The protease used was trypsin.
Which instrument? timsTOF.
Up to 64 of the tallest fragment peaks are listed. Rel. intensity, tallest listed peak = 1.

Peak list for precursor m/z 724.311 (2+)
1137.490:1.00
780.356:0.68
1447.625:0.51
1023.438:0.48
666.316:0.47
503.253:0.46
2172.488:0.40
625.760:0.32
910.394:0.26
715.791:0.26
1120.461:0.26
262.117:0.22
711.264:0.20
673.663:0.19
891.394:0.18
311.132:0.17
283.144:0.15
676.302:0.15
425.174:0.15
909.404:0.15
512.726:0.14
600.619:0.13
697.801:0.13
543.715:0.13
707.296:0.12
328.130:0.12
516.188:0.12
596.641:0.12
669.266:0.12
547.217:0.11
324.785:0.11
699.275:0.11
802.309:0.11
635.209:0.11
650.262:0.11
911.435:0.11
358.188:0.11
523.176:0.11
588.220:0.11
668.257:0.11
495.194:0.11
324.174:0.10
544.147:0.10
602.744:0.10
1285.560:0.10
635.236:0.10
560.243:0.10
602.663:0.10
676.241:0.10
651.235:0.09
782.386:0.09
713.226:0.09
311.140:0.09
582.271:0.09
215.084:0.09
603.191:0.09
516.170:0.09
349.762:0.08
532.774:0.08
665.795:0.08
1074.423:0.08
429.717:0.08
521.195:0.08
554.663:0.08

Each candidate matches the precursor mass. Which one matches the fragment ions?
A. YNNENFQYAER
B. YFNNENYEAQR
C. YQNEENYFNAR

Answer: B, YFNNENYEAQR.

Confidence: firm
Identified fragments: {"1137.490": "y9", "780.356": "y6", "1023.438": "y8", "666.316": "y5", "503.253": "y4", "715.791": "precursor-NH3++", "1120.461": "y9-NH3", "262.117": "int. FN", "891.394": "y7-H2O", "283.144": "a2", "425.174": "b3", "909.404": "y7", "650.262": "b5-H2O", "668.257": "b5", "560.243": "y9-H2O++", "651.235": "b5-NH3", "311.140": "b2", "1074.423": "b8", "521.195": "int. NENY"}